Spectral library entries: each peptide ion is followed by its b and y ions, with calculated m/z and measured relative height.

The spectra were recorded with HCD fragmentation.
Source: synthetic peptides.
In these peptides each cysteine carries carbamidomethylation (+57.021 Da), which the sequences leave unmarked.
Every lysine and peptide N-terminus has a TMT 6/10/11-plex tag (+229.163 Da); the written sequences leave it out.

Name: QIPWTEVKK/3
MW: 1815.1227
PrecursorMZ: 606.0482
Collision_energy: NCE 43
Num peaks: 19
358.229 100 b1
367.270 2 y2++
376.276 17 y1
416.805 6 y3++
471.313 34 b2
481.326 2 y4++
531.850 7 y5++
568.366 1 b3
624.889 5 y6++
673.416 25 y7++
729.958 3 y8++
733.534 4 y2
754.445 2 b4
832.602 2 y3
961.645 2 y4
984.535 2 b6
1062.692 3 y5
1248.772 1 y6
1345.824 3 y7

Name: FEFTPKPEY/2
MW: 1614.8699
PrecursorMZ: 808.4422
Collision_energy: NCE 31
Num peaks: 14
377.239 24 b1
408.177 13 y3
506.281 44 b2
604.858 100 b6++
653.350 27 b3
717.905 51 b8++
754.397 43 b4
765.434 5 y4
851.450 1 b5
862.487 49 y5
963.535 12 y6
1110.603 12 y7
1208.708 5 b6
1239.646 11 y8

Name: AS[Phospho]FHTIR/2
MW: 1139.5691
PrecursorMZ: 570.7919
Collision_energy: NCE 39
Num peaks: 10
175.119 100 y1
288.203 15 y2
301.207 23 b1
337.193 6 y5++
376.670 4 b4++
389.251 16 y3
427.194 3 b5++
468.206 3 b2
526.310 10 y4
673.378 19 y5

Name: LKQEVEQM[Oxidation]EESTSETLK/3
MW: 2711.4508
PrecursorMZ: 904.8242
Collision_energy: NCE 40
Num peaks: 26
343.254 21 b1
350.760 10 b2++
376.276 100 y1
414.789 17 b3++
479.310 97 b4++
489.360 47 y2
528.845 40 b5++
590.407 57 y3
593.366 85 b6++
657.395 86 b7++
700.512 15 b2
719.450 28 y4
730.913 8 b8++
795.434 6 b9++
806.482 49 y5
828.571 8 b3
859.955 4 b10++
907.530 26 y6
957.613 37 b4
994.562 37 y7
1056.682 21 b5
1123.604 18 y8
1185.724 27 b6
1252.647 14 y9
1313.783 12 b7
1399.682 1 y10

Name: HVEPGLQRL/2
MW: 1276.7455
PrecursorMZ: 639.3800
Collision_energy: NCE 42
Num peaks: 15
132.102 2 y1
288.203 5 y2
346.700 9 b4++
367.229 90 b1
375.211 15 b5++
416.262 7 y3
466.298 41 b2
529.346 2 y4
573.833 5 b8++
595.340 79 b3
683.420 100 y6
749.414 27 b5
812.462 17 y7
862.498 16 b6
911.531 33 y8

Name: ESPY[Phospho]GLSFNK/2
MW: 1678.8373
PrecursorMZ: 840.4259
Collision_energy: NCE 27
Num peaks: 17
359.213 44 b1
376.276 14 y1
419.255 1 y5++
446.245 100 b2
490.319 8 y2
617.807 5 y8++
637.387 6 y3
661.323 5 y9++
724.419 9 y4
786.327 2 b4
837.503 2 y5
843.349 2 b5
894.525 3 y6
956.433 4 b6
1234.607 37 y8
1304.576 4 b9
1321.639 15 y9

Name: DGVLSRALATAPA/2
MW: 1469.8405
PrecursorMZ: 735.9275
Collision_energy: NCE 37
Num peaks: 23
187.108 100 y2
258.145 9 y3
345.197 25 b1
402.219 7 b2
429.256 12 b6++
464.774 4 b7++
501.287 16 b3
521.316 7 b8++
556.835 10 b9++
607.359 35 b10++
614.371 14 b4
642.877 31 b11++
691.404 5 b12++
701.403 9 b5
770.452 2 y8
857.484 4 y9
970.568 4 y10
1041.625 1 b8
1069.636 2 y11
1112.662 1 b9
1126.658 14 y12
1213.710 3 b10
1284.747 4 b11

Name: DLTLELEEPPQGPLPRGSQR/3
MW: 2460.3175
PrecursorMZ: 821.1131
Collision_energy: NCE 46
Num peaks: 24
175.119 39 y1
303.178 4 y2
345.197 100 b1
350.696 3 y6++
390.210 4 y3
447.231 16 y4
455.764 2 y8++
458.281 43 b2
484.275 6 y9++
548.305 1 y10++
559.329 74 b3
596.831 16 y11++
645.357 28 y12++
672.413 46 b4
700.385 3 y6
801.456 87 b5
910.522 2 y8
914.540 16 b6
967.543 3 y9
1036.565 8 b17++
1043.582 11 b7
1172.625 2 b8
1192.655 3 y11
1289.707 2 y12

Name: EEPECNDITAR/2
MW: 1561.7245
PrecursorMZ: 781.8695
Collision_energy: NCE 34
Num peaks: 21
175.119 49 y1
246.156 7 y2
347.204 10 y3
359.213 50 b1
460.288 91 y4
488.255 100 b2
538.245 4 y9++
575.315 7 y5
585.308 3 b3
689.358 4 y6
714.351 25 b4
849.388 15 y7
874.381 7 b5
978.431 2 y8
988.424 4 b6
1075.484 53 y9
1103.451 50 b7
1204.526 14 y10
1216.535 7 b8
1317.583 3 b9
1388.620 7 b10